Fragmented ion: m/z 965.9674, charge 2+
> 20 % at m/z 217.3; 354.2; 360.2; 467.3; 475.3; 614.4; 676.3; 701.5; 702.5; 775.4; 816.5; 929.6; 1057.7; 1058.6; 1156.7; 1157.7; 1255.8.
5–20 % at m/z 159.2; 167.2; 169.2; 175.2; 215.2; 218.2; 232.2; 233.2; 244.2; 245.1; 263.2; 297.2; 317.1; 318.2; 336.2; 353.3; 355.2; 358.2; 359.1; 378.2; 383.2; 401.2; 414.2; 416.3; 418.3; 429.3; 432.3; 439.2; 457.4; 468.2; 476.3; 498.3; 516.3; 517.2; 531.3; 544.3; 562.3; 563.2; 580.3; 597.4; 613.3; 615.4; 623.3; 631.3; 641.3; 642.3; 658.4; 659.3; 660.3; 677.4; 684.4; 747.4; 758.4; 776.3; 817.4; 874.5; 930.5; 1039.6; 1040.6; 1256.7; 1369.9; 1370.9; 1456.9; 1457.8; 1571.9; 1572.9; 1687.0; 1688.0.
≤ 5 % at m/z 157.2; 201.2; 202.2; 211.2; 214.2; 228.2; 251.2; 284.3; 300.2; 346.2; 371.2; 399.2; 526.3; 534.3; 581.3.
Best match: PFDDSNVVQIDSPVWGR (0.99)
Monoisotopic mass: 1929.9221 Da; Error: -1.0 ppm; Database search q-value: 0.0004; Protein match: Hexamerin 70b (Hex70b, Q6J4Q1); Location: 622-638; Neutral mass: 1929.920 Da; Residues whose order the peaks leave open: P1-F2
Assigned peaks:
157.2	y(1)-H2O+
159.2	immonium W
175.2	y(1)+
214.2	y(2)-H2O+
215.2	y(2)-NH3+
217.3	a(2)+
228.2	b(2)-NH3+
232.2	y(2)+
245.1	b(2)+
360.2	b(3)+
401.2	y(3)-NH3+
418.3	y(3)+
457.4	b(4)-H2O+
475.3	b(4)+
476.3	b(4)+ isotope
517.2	y(4)+
534.3	a(5)+
544.3	b(5)-H2O+
562.3	b(5)+
563.2	b(5)+ isotope
597.4	y(5)-NH3+
614.4	y(5)+
615.4	y(5)+ isotope
658.4	b(6)-H2O+
659.3	b(6)-NH3+
660.3	b(6)-NH3+ isotope
676.3	b(6)+
677.4	b(6)+ isotope
684.4	y(6)-NH3+
701.5	y(6)+
702.5	y(6)+ isotope
747.4	a(7)+
758.4	b(7)-NH3+
775.4	b(7)+
776.3	b(7)+ isotope
816.5	y(7)+
817.4	y(7)+ isotope
874.5	b(8)+
929.6	y(8)+
930.5	y(8)+ isotope
1039.6	y(9)-H2O+
1040.6	y(9)-NH3+
1057.7	y(9)+
1058.6	y(9)+ isotope
1156.7	y(10)+
1157.7	y(10)+ isotope
1255.8	y(11)+
1256.7	y(11)+ isotope
1369.9	y(12)+
1370.9	y(12)+ isotope
1456.9	y(13)+
1457.8	y(13)+ isotope
1571.9	y(14)+
1572.9	y(14)+ isotope
1687.0	y(15)+
1688.0	y(15)+ isotope

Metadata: The biological material was derived from Apis mellifera. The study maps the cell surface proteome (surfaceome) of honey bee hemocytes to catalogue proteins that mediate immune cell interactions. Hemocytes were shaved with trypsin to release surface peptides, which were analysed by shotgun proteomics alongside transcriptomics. The sample was digested using trypsin. Spectra were recorded on Orbitrap Exploris 240 using HCD fragmentation. The fragment scans are low resolution (about ±0.5 m/z).